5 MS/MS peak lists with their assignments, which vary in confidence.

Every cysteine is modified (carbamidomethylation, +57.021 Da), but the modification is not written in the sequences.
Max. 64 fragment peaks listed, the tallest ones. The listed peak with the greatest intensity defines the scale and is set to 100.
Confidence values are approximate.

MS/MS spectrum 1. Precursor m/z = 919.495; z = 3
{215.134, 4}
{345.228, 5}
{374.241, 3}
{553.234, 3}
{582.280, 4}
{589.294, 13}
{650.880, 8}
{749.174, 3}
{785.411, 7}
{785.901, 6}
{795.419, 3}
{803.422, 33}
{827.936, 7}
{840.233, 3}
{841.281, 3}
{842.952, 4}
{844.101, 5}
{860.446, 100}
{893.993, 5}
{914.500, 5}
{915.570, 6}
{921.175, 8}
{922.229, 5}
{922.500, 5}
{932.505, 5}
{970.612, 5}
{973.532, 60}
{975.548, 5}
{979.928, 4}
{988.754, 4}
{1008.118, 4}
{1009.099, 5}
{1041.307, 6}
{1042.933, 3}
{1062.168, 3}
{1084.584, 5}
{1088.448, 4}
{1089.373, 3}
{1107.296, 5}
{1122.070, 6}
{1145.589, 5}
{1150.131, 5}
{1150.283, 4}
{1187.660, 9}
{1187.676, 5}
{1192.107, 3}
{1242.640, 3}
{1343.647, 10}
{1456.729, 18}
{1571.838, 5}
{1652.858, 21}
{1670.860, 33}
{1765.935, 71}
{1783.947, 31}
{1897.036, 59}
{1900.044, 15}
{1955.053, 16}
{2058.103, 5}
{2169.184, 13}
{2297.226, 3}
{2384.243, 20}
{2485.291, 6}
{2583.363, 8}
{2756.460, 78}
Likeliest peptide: IIFPAAEDKDQDLITIIGK[hydroxyisobutyryl]EDAVR
Confidence: high
Matched intensity: 72%
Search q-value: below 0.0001
Precursor neutral mass: 2755.463 Da
Peak assignments: 345.228 [y3], 589.294 [y5], 803.422 [y6], 860.446 [y7], 973.532 [y8], 1187.660 [y10], 650.880 [y11^2], 1900.044 [y16], 844.101 [y22^3], 374.241 [b3], 1343.647 [b12], 1456.729 [b13], 785.411 [b14^2], 1670.860 [b15], 1783.947 [b16], 1897.036 [b17], 1084.584 [b19^2], 2297.226 [b20], 1652.858 [b15-H2O], 1765.935 [b16-H2O], 2756.460 [prec]

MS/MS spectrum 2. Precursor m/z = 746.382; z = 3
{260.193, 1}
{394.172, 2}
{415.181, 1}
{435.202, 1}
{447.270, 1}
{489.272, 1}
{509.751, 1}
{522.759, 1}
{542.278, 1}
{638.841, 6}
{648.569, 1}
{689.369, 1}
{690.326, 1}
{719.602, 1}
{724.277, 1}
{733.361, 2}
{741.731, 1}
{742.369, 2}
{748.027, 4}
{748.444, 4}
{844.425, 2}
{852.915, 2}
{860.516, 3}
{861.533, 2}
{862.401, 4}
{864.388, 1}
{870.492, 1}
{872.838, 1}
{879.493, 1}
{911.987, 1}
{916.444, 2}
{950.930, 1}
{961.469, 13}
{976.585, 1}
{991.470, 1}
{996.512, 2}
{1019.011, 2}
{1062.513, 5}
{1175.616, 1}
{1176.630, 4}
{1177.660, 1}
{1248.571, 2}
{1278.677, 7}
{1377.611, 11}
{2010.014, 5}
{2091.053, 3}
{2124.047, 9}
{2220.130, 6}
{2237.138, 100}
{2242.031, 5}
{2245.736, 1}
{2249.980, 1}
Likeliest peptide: IDADKDGFVTEGELK[hydroxyisobutyryl]SWIK
Confidence: high
Matched intensity: 69%
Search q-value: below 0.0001
Precursor neutral mass: 2236.124 Da
Peak assignments: 260.193 [y2], 860.516 [y6], 1175.616 [y9], 638.841 [y10^2], 911.987 [y15^2], 2124.047 [y18], 415.181 [b4], 862.401 [b8], 961.469 [b9], 1062.513 [b10], 1248.571 [b12], 1377.611 [b13], 852.915 [b15^2], 2091.053 [b18], 996.512 [y17-NH3^2], 522.759 [b10-H2O^2], 2237.138 [prec]

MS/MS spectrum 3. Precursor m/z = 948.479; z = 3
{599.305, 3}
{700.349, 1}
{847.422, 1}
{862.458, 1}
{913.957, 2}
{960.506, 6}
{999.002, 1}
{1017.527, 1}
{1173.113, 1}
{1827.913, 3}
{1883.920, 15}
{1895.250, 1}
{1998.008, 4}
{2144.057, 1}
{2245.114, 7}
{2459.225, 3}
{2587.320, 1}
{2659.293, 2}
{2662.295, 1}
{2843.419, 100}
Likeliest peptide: LAAEDVTFIGPDTHAIQAMGDK[hydroxyisobutyryl]IESK
Confidence: very low
Precursor neutral mass: 2842.415 Da
Peak assignments: 862.458 [y7], 913.957 [y16^2], 1883.920 [y17], 999.002 [y18^2], 2144.057 [y19], 2245.114 [y20], 2459.225 [y22], 2659.293 [y24], 599.305 [b6], 700.349 [b7], 847.422 [b8], 960.506 [b9], 1017.527 [b10], 2843.419 [prec]

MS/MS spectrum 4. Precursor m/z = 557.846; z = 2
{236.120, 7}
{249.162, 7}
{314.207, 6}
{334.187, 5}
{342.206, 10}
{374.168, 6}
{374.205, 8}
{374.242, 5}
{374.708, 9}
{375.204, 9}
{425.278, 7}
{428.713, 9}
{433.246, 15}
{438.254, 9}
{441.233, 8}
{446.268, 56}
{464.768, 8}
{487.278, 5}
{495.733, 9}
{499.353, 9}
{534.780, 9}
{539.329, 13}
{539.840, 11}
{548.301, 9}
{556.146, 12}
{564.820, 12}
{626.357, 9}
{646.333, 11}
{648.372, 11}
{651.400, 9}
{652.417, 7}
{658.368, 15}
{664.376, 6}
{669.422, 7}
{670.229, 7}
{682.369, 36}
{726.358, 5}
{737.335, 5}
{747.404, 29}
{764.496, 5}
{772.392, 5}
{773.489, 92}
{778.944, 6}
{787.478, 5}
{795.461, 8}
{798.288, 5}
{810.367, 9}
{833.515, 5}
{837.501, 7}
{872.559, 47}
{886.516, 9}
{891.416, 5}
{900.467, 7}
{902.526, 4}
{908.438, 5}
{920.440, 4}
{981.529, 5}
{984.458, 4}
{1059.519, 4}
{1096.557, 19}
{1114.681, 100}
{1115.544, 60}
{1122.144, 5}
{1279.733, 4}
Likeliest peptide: no reliable match
Precursor neutral mass: 1113.677 Da

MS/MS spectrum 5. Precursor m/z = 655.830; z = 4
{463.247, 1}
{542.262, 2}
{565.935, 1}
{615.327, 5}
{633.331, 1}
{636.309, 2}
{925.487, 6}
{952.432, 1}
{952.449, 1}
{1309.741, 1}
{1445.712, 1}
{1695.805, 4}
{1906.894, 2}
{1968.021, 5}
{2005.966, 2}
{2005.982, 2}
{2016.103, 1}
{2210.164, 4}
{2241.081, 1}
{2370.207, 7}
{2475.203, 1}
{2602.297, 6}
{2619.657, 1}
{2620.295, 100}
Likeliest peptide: SYCGHGIHK[hydroxyisobutyryl]LFHTAPNVPHYAK
Confidence: very low
Precursor neutral mass: 2619.291 Da
Peak assignments: 615.327 [y5], 925.487 [y8], 463.247 [y8^2], 2016.103 [y17], 2210.164 [y19], 2370.207 [y20], 542.262 [b13^3], 1695.805 [b14], 565.935 [b14^3], 1906.894 [b16], 636.309 [b16^3], 2005.966 [b17], 2620.295 [prec]

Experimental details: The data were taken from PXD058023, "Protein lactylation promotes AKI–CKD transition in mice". The sample comes from Mus musculus. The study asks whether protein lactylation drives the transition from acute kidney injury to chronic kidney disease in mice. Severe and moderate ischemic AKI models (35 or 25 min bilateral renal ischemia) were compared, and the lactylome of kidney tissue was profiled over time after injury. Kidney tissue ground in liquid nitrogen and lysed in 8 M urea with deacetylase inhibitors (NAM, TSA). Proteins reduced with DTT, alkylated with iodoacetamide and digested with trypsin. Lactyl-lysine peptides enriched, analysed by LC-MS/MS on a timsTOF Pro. Digested with trypsin. Mass spectrometer: timsTOF Pro. Multiply charged fragments may be listed at their singly charged m/z, since the data were charge-deconvoluted.